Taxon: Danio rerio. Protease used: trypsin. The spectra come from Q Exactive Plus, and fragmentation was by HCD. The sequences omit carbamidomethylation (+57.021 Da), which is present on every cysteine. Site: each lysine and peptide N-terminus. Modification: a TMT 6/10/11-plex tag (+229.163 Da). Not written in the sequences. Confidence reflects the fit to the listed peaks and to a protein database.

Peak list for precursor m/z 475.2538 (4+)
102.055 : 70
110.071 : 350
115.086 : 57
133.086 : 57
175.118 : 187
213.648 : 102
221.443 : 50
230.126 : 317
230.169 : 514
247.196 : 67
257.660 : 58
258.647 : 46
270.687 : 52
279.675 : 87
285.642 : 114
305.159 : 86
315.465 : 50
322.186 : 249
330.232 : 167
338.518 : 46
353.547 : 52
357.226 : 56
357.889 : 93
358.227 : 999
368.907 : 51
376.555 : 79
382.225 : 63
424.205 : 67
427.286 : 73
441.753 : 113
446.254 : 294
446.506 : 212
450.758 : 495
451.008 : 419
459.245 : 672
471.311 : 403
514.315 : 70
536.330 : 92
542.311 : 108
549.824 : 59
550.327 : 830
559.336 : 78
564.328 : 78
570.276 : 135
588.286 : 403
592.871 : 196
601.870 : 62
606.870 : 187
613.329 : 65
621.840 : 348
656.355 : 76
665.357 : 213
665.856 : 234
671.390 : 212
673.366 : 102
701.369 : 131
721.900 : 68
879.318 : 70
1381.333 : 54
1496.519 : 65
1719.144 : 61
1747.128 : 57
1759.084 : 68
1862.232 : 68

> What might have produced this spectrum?
QLSDS[+79.9663]KLEHFR, 99%

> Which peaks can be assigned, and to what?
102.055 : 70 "imm. E"
110.071 : 350 "imm. H"
115.086 : 57 "none"
133.086 : 57 "none"
175.118 : 187 "y1+"
213.648 : 102 "none"
221.443 : 50 "none"
230.126 : 317 "y3++"
230.169 : 514 "tag ion"
247.196 : 67 "none"
257.660 : 58 "none"
258.647 : 46 "none"
270.687 : 52 "none"
279.675 : 87 "none"
285.642 : 114 "y4-H2O++"
305.159 : 86 "y2-NH3+"
315.465 : 50 "none"
322.186 : 249 "y2+"
330.232 : 167 "a1+"
338.518 : 46 "none"
353.547 : 52 "y6+++"
357.226 : 56 "none"
357.889 : 93 "none"
358.227 : 999 "b1+"
368.907 : 51 "none"
376.555 : 79 "none"
382.225 : 63 "none"
424.205 : 67 "none"
427.286 : 73 "none"
441.753 : 113 "none"
446.254 : 294 "none"
446.506 : 212 "none"
450.758 : 495 "precursor-H3PO4++++"
451.008 : 419 "precursor-H3PO4++++ isotope"
459.245 : 672 "y3+"
471.311 : 403 "b2+"
514.315 : 70 "none"
536.330 : 92 "none"
542.311 : 108 "none"
549.824 : 59 "none"
550.327 : 830 "b6-H3PO4++"
559.336 : 78 "none"
564.328 : 78 "y7-H3PO4++"
570.276 : 135 "y4-H2O+"
588.286 : 403 "y4+"
592.871 : 196 "none"
601.870 : 62 "none"
606.870 : 187 "b7-H3PO4++"
613.329 : 65 "none"
621.840 : 348 "y8-H3PO4++"
656.355 : 76 "none"
665.357 : 213 "y9-H3PO4++"
665.856 : 234 "y9-H3PO4++ isotope"
671.390 : 212 "b8-H3PO4++"
673.366 : 102 "b4+"
701.369 : 131 "y5+"
721.900 : 68 "y10-H3PO4++"
879.318 : 70 "none"
1381.333 : 54 "none"
1496.519 : 65 "none"
1719.144 : 61 "none"
1747.128 : 57 "none"
1759.084 : 68 "none"
1862.232 : 68 "none"